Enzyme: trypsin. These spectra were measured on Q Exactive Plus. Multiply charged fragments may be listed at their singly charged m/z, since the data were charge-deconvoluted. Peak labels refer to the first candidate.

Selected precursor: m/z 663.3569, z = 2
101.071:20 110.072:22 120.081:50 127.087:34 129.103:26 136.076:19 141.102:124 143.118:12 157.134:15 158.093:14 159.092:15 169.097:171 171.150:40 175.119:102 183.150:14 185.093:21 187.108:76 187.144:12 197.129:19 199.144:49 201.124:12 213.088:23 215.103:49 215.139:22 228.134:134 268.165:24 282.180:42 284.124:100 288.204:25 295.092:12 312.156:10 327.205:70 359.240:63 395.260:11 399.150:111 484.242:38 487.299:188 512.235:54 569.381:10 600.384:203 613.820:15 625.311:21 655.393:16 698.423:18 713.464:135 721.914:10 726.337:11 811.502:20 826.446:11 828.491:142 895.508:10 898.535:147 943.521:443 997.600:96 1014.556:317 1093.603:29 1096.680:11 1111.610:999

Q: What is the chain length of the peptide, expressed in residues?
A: It has 12 residues.

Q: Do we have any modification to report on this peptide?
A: No modifications to list.

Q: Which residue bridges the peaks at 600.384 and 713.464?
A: For a gap of 113.080, the match is leucine or isoleucine (L/I), with residue mass 113.084.

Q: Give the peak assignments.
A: Q immonium = 101.071; internal PA-CO = 141.102; y1-NH3+ = 158.093; internal PA = 169.097; y1+ = 175.119; internal DP-CO = 185.093; a2+ = 187.108; internal DP = 213.088; b2+ = 215.103; internal DPA = 284.124; y2+ = 288.204; b3+ = 312.156; y3+ = 359.240; internal DPAD = 399.150; y4+ = 487.299; internal PADDL = 512.235; y5+ = 600.384; y11++ = 613.820; y6+ = 713.464; b7+ = 726.337; y7+ = 828.491; y8+ = 943.521; y9+ = 1014.556; y10-H2O+ = 1093.603; y10+ = 1111.610

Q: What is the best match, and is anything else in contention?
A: VDPADDLIQALR
P(correct): 99%

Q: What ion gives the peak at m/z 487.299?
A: You are looking at y4+ at m/z 487.299, which corresponds to the last 4 residues (QALR), charge 1+.

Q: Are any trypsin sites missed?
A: None present.